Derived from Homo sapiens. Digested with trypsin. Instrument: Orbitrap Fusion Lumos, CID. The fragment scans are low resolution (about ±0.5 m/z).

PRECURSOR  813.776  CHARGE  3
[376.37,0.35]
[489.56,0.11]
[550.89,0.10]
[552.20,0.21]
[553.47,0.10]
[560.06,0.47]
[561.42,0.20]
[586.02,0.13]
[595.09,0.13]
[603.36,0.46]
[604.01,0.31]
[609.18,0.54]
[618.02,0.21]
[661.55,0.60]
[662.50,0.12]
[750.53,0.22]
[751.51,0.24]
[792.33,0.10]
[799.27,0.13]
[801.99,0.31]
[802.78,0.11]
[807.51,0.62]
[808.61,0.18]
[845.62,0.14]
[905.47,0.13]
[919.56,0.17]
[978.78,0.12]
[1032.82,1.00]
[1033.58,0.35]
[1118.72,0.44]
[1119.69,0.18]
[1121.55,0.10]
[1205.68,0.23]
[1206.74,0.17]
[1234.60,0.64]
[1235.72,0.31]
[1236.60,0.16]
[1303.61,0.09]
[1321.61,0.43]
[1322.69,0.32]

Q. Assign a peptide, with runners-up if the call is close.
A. {"[TMT6plex]-FNGEDIDTISPTLGFNIK[TMT6plex]": "confident"}

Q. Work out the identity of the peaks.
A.
| m/z | ion |
|---|---|
| 376.37 | y1+ |
| 489.56 | y2+ |
| 603.36 | y3+ |
| 750.53 | y4+ |
| 807.51 | y5+ |
| 1118.72 | y8+ |
| 560.06 | y8++ |
| 1205.68 | y9+ |
| 792.33 | b5+ |
| 905.47 | b6+ |
| 1121.55 | b8+ |
| 561.42 | b8++ |
| 1234.60 | b9+ |
| 618.02 | b9++ |
| 1321.61 | b10+ |
| 661.55 | b10++ |
| 845.62 | b14++ |
| 1032.82 | b17++ |
| 1303.61 | b10-H2O+ |
| 751.51 | b12-H2O++ |
| 808.61 | y5+ isotope |
| 1119.69 | y8+ isotope |
| 1206.74 | y9+ isotope |
| 1235.72 | b9+ isotope |
| 1322.69 | b10+ isotope |

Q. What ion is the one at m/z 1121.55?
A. The peak at m/z 1121.55 belongs to b8+, i.e. the first 8 residues (FNGEDIDT), charge 1+.

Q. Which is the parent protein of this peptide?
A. ADP-ribosylation factor-like protein 2 (ARL2, P36404), residues 36 to 53.

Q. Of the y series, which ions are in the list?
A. y1, y2, y3, y4, y5, y8 and y9.